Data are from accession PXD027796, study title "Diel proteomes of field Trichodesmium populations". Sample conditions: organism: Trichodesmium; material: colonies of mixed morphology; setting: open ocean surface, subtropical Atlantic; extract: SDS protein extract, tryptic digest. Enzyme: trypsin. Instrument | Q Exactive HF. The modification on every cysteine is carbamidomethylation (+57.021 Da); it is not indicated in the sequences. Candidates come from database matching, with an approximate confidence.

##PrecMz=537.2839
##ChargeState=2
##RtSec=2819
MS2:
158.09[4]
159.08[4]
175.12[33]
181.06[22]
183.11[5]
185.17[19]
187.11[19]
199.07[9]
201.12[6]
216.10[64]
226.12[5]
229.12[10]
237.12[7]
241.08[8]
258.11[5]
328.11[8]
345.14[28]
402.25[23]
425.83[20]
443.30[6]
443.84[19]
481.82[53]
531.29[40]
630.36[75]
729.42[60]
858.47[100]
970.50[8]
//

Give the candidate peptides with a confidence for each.
SQEVVEQVR (confident)

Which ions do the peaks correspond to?
858.47,y7
630.36,y5
216.10,b2
729.42,y6
531.29,y4
175.12,y1
345.14,b3
402.25,y3
229.12,internal-EV
199.07,b2-NH3
328.11,b3-NH3
201.12,internal-EV-CO
258.11,internal-QE
158.09,y1-NH3

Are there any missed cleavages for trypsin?
The peptide contains none.

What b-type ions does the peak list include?
b2 and b3.

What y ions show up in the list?
y1, y3, y4, y5, y6 and y7.